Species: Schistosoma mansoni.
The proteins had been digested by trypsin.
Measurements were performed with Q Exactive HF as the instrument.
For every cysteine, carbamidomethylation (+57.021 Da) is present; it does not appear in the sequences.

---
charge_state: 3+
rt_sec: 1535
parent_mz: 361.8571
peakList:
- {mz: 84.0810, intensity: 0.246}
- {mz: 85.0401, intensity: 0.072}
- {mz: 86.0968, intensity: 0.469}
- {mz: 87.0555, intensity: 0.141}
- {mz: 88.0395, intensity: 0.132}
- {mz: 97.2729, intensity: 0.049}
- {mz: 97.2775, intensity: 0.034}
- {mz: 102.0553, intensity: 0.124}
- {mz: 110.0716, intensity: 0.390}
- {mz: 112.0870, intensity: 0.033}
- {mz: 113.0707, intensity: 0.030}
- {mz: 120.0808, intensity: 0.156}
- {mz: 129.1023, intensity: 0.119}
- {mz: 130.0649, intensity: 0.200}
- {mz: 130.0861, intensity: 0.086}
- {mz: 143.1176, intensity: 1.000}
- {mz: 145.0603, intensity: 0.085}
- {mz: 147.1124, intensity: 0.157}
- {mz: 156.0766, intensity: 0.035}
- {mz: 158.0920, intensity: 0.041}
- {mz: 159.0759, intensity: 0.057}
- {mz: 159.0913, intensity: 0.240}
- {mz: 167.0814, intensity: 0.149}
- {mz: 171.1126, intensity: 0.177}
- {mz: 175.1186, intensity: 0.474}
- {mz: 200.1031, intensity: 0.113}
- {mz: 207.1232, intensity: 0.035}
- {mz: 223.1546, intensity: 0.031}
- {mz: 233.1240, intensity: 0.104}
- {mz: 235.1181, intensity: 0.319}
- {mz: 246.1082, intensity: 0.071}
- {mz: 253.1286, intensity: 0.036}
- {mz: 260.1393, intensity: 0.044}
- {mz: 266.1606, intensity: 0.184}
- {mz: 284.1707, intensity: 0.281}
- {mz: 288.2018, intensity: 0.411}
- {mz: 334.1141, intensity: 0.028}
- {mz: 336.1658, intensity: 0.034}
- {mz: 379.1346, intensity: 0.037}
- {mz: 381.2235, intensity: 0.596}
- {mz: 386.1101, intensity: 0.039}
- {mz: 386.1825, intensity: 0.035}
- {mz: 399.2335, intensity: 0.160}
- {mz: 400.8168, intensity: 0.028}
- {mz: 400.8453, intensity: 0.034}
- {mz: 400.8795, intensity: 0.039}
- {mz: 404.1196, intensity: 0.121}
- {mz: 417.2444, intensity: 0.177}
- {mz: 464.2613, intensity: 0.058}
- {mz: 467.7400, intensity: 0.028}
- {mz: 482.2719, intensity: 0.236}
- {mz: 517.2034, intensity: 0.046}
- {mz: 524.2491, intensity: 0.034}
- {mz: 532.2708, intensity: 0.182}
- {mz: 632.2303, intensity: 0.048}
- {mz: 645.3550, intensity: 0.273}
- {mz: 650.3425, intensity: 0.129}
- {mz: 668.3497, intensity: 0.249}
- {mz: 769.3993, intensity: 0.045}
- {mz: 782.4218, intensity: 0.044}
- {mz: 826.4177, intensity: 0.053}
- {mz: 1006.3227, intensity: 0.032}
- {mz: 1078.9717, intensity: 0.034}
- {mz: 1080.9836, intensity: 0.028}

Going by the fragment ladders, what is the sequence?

The precursor sits at m/z 361.8571 with charge 3+, so the neutral mass is 1082.549 Da.

In the y series, reading runs from the C-terminus and begins at water plus a proton (19.018):
y1 147.1124: +128.0946 = K
y2 284.1707: +137.0583 = H
y3 381.2235: +97.0528 = P
y4 482.2719: +101.0484 = T
y5 668.3497: +186.0778 = W
y6 769.3993: +101.0496 = T
y7 826.4177: +57.0184 = G
Final y -> MH+: 257.14 = possibly E + K, or R + T (order not shown)

That gives [gap 257.14]GTWTPHK; these steps do not settle the rest.

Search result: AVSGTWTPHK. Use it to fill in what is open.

AVS weighs 257.138, for the gap of 257.14.
The whole peptide comes to 1082.551 Da, against 1082.549 measured.

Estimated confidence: 0.99
Matched peaks: 147.1124 = y1, 284.1707 = y2, 381.2235 = y3, 482.2719 = y4, 668.3497 = y5, 769.3993 = y6, 826.4177 = y7, 171.1126 = b2, 129.1023 = y1-H2O, 130.0861 = y1-NH3, 266.1606 = y2-H2O, 464.2613 = y4-H2O, 233.1240 = y4-NH3(2+), 650.3425 = y5-H2O, 143.1176 = a2, 145.0603 = internal SG, 159.0759 = internal GT, 207.1232 = internal PH-CO, 235.1181 = internal PH, 246.1082 = internal SGT, 336.1658 = internal TPH, 84.0810 = Imm-K-NH3, 110.0716 = Imm-H, 159.0913 = Imm-W